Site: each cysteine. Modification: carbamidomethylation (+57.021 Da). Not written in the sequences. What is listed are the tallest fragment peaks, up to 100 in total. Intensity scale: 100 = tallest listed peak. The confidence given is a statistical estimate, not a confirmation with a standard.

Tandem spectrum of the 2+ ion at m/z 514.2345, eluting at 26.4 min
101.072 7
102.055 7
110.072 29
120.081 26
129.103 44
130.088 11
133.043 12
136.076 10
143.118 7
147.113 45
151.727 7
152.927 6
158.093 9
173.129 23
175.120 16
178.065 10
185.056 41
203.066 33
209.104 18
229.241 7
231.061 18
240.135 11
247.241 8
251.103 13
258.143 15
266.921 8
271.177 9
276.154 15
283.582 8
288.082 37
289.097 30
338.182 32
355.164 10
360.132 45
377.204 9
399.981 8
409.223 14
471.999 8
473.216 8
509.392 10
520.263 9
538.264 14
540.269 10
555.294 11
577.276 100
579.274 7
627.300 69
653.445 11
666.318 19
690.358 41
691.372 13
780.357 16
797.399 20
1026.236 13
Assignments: 147.113: y1 | 276.154: y2 | 377.204: y3 | 540.269: y4 | 627.300: y5 | 797.399: y7 | 231.061: b2 | 288.082: b3 | 129.103: y1-H2O | 130.088: y1-NH3 | 258.143: y2-H2O | 203.066: a2 | 102.055: immonium E | 136.076: immonium Y
Candidate peptides:
1. DDGISYTEK (prob. 0.99)
Theoretical neutral mass: 1026.4506 Da
Mass error: +3.8 ppm
Matched intensity: 33%
Bonds covered: 7 of 8
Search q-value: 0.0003
Neutral mass: 1026.454 Da
Likely co-fragmented peptide: TVHAEQNAICQAAK, 3+, precursor 514.26. Ions: 338.182: b3 | 409.223: b4 | 538.264: b5 | 577.276: y5 | 666.318: b6 | 690.358: y6

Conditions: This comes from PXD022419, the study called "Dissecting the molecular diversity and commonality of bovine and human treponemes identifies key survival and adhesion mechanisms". Sample conditions: organism: Treponema pedis; material: cell pellet. Peptides were produced with trypsin as the protease. Note that the instrument was Q Exactive.